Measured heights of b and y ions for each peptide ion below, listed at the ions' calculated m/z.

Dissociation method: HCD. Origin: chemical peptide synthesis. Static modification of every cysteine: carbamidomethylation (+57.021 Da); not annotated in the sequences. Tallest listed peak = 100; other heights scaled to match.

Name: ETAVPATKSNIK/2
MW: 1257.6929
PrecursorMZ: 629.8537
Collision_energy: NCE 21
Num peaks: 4
302.1347 23 b3
401.2031 31 b4
429.7558 15 y8²⁺
858.5043 100 y8

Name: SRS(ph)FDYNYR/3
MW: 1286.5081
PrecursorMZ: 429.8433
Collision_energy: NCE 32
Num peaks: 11
175.1190 39 y1
244.1404 23 b2
308.1479 3 y4²⁺
337.1207 3 b5²⁺
338.1823 70 y2
411.1388 6 b3
452.2252 100 y3
615.2885 45 y4
673.2341 48 b5
730.3155 6 y5
836.2975 2 b6

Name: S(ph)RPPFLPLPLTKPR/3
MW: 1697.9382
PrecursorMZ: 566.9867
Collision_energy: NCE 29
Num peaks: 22
259.6098 2 b4²⁺
272.1717 2 y2
307.7029 1 y5²⁺
324.1068 3 b2
333.1440 2 b5²⁺
356.2292 57 y6²⁺
400.2667 3 y3
412.7713 1 y7²⁺
421.1595 2 b3
438.2124 13 b7²⁺
461.2976 11 y8²⁺
501.3144 14 y4
517.8397 2 y9²⁺
543.2808 1 b9²⁺
614.3984 10 y5
665.2807 24 b5
688.4266 5 y12²⁺
711.4512 100 y6
778.3647 46 b6
824.5353 6 y7
921.5880 20 y8
988.5016 9 b8

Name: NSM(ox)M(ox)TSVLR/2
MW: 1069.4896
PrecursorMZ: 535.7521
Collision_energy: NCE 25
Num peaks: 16
175.1190 22 y1
202.0822 19 b2
288.2030 25 y2
349.1176 16 b3
387.2714 13 y3
435.2146 70 y7²⁺
474.3035 32 y4
478.7306 100 y8²⁺
496.1530 9 b4
575.3511 41 y5
597.2007 5 b5
722.3865 62 y6
783.3011 1 b7
869.4219 35 y7
896.3852 4 b8
956.4540 2 y8

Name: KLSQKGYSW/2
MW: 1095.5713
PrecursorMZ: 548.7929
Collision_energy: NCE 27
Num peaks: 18
205.0972 44 y1
242.1863 22 b2
292.1292 63 y2
329.2183 4 b3
403.2320 4 b7²⁺
446.7480 20 b8²⁺
455.1925 2 y3
457.2769 7 b4
484.7455 1 y8²⁺
512.2140 2 y4
585.3719 20 b5
640.3090 20 y5
642.3933 5 b6
768.3675 7 y6
805.4567 36 b7
855.3995 100 y7
892.4887 32 b8
968.4836 53 y8

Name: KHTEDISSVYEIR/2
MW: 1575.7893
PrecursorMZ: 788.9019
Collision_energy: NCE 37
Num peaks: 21
175.1190 37 y1
266.1612 35 b2
288.2030 54 y2
367.2088 3 b3
406.2009 2 b7²⁺
417.2456 4 y3
496.2514 2 b4
580.3090 8 y4
611.2784 4 b5
679.3774 6 y5
724.3624 3 b6
724.8544 13 y12²⁺
766.4094 14 y6
853.4414 40 y7
898.4265 1 b8
966.5255 59 y8
997.4949 2 b9
1081.5524 31 y9
1210.5950 48 y10
1311.6427 100 y11
1448.7015 7 y12

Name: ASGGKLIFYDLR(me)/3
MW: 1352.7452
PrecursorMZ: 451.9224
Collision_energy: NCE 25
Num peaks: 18
159.0764 32 b2
189.1346 9 y1
290.6581 9 y4²⁺
302.2187 100 y2
364.1923 10 y5²⁺
401.2143 6 b5
417.2456 49 y3
514.2984 22 b6
541.3239 9 y8²⁺
569.8346 8 y9²⁺
580.3090 74 y4
598.3453 65 y10²⁺
627.3824 39 b7
641.8613 100 y11²⁺
727.3774 85 y5
774.4509 19 b8
840.4614 54 y6
953.5455 36 y7

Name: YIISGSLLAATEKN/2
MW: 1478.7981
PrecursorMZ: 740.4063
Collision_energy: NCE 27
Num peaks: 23
133.0608 3 y1
261.1557 9 y2
277.1547 100 b2
390.1983 3 y3
390.2387 12 b3
477.2708 6 b4
491.2460 13 y4
534.2922 2 b5
562.2831 15 y5
602.3326 12 y12²⁺
621.3243 4 b6
633.3203 19 y6
734.4083 4 b7
746.4043 15 y7
847.4924 2 b8
859.4883 6 y8
918.5295 2 b9
946.5204 8 y9
989.5666 2 b10
1003.5419 23 y10
1090.5739 54 y11
1203.6580 54 y12
1316.7421 1 y13

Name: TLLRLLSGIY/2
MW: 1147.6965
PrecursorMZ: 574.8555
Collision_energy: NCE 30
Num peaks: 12
182.0812 83 y1
215.1390 8 b2
295.1652 7 y2
427.7766 4 b8²⁺
484.3242 3 b4
597.4083 5 b5
710.4923 19 b6
797.5244 13 b7
821.4880 6 y7
854.5458 100 b8
934.5720 20 y8
967.6299 82 b9